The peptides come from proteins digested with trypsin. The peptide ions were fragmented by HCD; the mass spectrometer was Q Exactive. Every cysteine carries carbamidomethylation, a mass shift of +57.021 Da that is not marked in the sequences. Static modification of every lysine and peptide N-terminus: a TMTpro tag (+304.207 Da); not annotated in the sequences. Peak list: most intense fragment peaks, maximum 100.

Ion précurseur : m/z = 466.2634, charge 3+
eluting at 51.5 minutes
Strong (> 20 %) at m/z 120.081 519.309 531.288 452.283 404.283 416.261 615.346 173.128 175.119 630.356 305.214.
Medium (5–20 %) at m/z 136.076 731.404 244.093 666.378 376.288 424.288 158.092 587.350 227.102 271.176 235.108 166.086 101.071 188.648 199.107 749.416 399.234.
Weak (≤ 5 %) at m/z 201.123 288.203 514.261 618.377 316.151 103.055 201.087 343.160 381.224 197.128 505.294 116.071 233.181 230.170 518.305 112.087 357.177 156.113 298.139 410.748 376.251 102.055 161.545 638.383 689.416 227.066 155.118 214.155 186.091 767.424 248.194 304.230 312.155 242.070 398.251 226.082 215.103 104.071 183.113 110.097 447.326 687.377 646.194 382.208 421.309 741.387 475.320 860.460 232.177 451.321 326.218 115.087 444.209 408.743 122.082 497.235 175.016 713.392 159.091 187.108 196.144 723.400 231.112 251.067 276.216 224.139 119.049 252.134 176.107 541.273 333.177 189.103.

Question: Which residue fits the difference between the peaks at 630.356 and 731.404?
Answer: A gap of 101.048 fits threonine (T), residue mass 101.048.

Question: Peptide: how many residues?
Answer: Length: 9 residues.

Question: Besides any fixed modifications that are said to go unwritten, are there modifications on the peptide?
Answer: Yes; deamidation on N2.

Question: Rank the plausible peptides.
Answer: VN[+0.9840]FTVDQIR
Probability correct: 0.99

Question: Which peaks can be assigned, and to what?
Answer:
ion	m/z
imm. Q	101.07
imm. R-17	112.09
imm. F	120.08
y1-17	158.09
TV-28 internal	173.13
y1	175.12
TV-18 internal	183.11
VD-28 internal	187.11
TV internal	201.12
VD internal	215.10
DQ internal	244.09
y2-17	271.18
y2	288.20
TVD-18 internal	298.14
tag ion	305.21
TVD internal	316.15
VDQ internal	343.16
DQI internal	357.18
a1	376.29
y3-18	398.25
y3-17	399.23
b1	404.28
y3	416.26
TVDQ internal	444.21
y4-17	514.26
b2	519.31
y4	531.29
y5	630.36
a3	638.38
b3	666.38
y6-18	713.39
y6	731.40
b4-18	749.42
b4	767.42
y7-18	860.46

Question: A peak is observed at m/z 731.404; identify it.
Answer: m/z 731.404 is assigned as y6, that is, the last 6 residues (TVDQIR), charge 1+.

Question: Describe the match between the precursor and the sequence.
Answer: The calculated m/z comes out at 466.2634, for an error of +0.1 ppm.

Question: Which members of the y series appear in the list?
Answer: y1, y2, y3, y4, y5 and y6.